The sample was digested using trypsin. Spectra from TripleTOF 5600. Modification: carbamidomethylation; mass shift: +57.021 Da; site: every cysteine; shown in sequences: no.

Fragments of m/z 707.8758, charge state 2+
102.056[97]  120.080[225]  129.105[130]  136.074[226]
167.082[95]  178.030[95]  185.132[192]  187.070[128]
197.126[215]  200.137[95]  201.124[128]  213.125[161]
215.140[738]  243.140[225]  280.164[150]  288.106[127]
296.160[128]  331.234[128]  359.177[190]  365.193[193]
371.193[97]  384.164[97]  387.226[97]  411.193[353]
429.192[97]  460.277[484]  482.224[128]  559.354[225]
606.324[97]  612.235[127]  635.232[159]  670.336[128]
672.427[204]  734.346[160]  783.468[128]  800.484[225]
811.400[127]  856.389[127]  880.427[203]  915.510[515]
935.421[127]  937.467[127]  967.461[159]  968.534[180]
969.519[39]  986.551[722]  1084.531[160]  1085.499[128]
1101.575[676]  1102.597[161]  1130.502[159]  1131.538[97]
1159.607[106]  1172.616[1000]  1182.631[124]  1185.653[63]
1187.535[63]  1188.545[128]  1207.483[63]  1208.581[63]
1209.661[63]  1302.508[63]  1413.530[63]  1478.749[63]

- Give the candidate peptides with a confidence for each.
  {"EIADADQLVEAIK": "99%"}

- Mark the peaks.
  a1 (102.056), int AD (187.070), a2 (215.140), b3-H2O (296.160), y3 (331.234), int IADA (371.193), b4-H2O (411.193), b4 (429.192), y4 (460.277), b5-H2O (482.224), y6 (672.427), y7-NH3 (783.468), y7 (800.484), b8 (856.389), y8 (915.510), b9-H2O (937.467), y9-H2O (968.534), y9-NH3 (969.519), y9 (986.551), b10 (1084.531), y10 (1101.575), y11 (1172.616)

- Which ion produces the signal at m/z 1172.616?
  Ion: y11. m/z: 1172.616. Corresponds to the last 11 residues (ADADQLVEAIK), charge 1+.

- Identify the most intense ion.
  The ion y11 gives the peak at m/z 1172.616; it corresponds to the last 11 residues (ADADQLVEAIK), charge 1+.

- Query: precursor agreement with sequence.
  +1.4 ppm, based on a calculated m/z of 707.8748.

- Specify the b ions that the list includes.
  b4, b8 and b10.